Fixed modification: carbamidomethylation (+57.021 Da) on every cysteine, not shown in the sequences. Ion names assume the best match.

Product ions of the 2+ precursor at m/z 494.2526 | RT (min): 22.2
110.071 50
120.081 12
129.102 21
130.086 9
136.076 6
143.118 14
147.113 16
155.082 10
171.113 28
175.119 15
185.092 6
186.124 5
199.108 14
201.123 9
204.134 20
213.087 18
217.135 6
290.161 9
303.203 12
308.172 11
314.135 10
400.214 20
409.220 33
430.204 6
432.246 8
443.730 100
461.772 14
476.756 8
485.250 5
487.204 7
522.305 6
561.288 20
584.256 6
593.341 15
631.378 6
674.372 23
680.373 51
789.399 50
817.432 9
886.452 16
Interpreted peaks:
y1 147.113
y2 204.134
y3 303.203
y4 432.246
y5 561.288
y6 674.372
y7 789.399
y8 886.452
y8++ 443.730
b2 199.108
b3 314.135
y1-H2O 129.102
y1-NH3 130.086
y2-H2O 186.124
a2 171.113
p-H2O++ 485.250
internal PD-CO 185.092
internal PD 213.087
internal DIEE 487.204
internal PDIEE 584.256
Sequence: TPDIEEVGK - 0.99
Modified residues: none | Calculated monoisotopic mass: 986.4920 Da | Intensity explained: 56% | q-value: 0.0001
Probable second peptide in the scan: GLHSAFTVR/2 at m/z 494.27, with y1 175.119, b3 308.172, y4 522.305, y5 593.341, y6 680.373, y7 817.432

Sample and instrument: Peptides were produced with trypsin as the protease. The instrument was Orbitrap Exploris 480, and the fragmentation method was HCD.